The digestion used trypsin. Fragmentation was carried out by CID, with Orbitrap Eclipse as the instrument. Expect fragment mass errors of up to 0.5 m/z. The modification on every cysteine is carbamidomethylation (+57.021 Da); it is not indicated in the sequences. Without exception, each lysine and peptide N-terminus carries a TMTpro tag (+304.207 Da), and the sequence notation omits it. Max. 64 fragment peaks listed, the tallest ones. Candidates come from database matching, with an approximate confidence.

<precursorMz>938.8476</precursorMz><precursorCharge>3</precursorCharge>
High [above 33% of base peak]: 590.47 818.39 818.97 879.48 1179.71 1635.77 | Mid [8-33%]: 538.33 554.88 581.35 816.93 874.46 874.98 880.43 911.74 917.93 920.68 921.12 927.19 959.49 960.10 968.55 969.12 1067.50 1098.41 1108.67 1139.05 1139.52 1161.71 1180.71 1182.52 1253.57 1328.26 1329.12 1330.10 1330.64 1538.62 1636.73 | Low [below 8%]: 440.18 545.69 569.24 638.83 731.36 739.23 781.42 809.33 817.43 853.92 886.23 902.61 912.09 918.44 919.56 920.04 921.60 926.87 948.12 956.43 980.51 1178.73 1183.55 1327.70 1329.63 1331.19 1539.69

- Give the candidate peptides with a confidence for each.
  KAAGATAPPSTADSTPEDSK
Match confidence: confident
Other candidates: none close

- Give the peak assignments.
  y(2) (538.33), y(5) (879.48), y(6) (980.51), y(7) (1067.50), y(8) (1182.52), y(9) (1253.57), y(12) (1538.62), y(13) (1635.77), y(13) 2+ (818.39), y(14) 2+ (853.92), b(6) (1108.67), b(6) 2+ (554.88), b(7) (1179.71), b(7) 2+ (590.47), b(8) 2+ (638.83), b(10) 2+ (731.36), b(11) 2+ (781.42), b(12) 2+ (816.93), b(13) 2+ (874.46), b(14) 2+ (917.93), b(18) 2+ (1139.05), y(13)-H2O 2+ (809.33), b(7)-H2O (1161.71), b(15)-H2O 2+ or y(17)-H2O 2+ (959.49), y(17) 2+ or b(15) 2+ (968.55), y(5) M+1 (880.43), b(7) M+1 (1180.71), y(8) M+1 (1183.55), y(12) M+1 (1539.69), y(13) M+1 (1636.73)

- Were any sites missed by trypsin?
  Yes; the enzyme missed 1, after K1.

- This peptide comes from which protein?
  1-acyl-sn-glycerol-3-phosphate acyltransferase (KY5_5736, A0A291QGZ5), residues 241 to 260.

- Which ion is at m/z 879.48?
  Peak at m/z 879.48, assigned y(5): the last 5 residues (PEDSK), charge 1+.

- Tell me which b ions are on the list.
  b6, b7, b8, b10, b11, b12, b13, b14 and b18.